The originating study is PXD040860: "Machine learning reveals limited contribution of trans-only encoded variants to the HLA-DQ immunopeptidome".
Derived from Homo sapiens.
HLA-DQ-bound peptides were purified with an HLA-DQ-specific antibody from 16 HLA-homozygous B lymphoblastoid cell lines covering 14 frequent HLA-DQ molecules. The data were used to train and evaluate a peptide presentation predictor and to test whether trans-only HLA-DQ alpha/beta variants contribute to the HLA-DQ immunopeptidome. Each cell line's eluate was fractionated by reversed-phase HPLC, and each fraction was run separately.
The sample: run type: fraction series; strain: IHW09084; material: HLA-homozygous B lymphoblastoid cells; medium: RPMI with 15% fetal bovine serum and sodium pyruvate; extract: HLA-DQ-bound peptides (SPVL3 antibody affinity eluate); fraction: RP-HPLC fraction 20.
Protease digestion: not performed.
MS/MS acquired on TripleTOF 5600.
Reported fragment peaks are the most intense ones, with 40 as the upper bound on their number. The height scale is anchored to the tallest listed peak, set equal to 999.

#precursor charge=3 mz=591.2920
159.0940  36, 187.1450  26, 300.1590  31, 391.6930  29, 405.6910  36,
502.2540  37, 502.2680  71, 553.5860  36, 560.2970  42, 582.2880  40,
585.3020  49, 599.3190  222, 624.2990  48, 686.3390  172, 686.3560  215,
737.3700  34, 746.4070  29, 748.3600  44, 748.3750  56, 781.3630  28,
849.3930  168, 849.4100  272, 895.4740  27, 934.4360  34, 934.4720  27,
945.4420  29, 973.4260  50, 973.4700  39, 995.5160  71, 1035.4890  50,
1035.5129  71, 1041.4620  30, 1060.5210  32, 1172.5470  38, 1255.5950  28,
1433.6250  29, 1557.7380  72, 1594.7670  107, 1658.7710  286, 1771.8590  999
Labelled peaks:
- y5, 599.32
- y5(2+), 300.16
- y7, 849.41
- y8, 1035.49
- y9, 1172.55
- y11, 1433.63
- y12(2+), 781.36
- y13, 1658.77
- b6, 737.37
- y5-NH3, 582.29
- y13-CH4SO, 1594.77
- prec, 1771.86
- imm(W), 159.09
Suggested sequence: IPKNM[Oxidation]HWYSPPERT, probability 99%
Molecular formula: C80H118N22O22S
Precursor mass error: +1.7 ppm
Intensity explained: 58%
Bond coverage: 7 of 13
Protein match: Claudin domain-containing protein 1 (CLDND1, Q9NY35)
Protein's organism: Homo sapiens
Measured neutral mass: 1770.854 Da
Order not fixed by the main ion series: N4-M5, Y8-S9, P10-T14